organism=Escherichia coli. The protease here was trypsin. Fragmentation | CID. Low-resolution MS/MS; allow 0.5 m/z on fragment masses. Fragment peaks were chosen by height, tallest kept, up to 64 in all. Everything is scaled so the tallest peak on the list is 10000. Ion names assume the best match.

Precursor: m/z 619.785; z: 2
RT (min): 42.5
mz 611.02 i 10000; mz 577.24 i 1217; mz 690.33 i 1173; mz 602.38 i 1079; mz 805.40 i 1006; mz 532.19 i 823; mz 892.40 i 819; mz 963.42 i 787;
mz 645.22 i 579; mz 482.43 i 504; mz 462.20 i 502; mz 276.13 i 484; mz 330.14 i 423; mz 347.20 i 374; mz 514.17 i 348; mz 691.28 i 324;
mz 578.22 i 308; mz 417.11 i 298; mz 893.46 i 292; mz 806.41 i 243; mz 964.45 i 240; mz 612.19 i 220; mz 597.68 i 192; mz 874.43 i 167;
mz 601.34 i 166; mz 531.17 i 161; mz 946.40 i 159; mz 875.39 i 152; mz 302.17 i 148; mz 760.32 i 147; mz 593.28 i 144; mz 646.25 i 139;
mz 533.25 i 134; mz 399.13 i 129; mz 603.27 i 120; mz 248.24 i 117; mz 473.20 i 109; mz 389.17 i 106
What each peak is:
precursor-H2O^2: 611.02
y5: 577.24
y6: 690.33
y7: 805.40
b5-NH3: 532.19
y8 or b8: 892.40
b6-NH3: 645.22
y9^2: 482.43
y4: 462.20
y6 iso1: 691.28
y5 iso1: 578.22
b4-NH3: 417.11
y7 iso1: 806.41
b6-NH3 iso1: 646.25
b5-NH3 iso1: 533.25
Putative IDs:
#1 QFASDLDDATR	near certain
Modified residues: none
Theoretical neutral mass: 1237.5575 Da
Matched intensity: 74%
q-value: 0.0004
Source protein: ATP synthase subunit alpha (atpA, P0ABB2)
Residues: 408-418
Protein's organism: Escherichia coli
Order not fixed by the main ion series: Q1-F2, A3-S4, D8-R11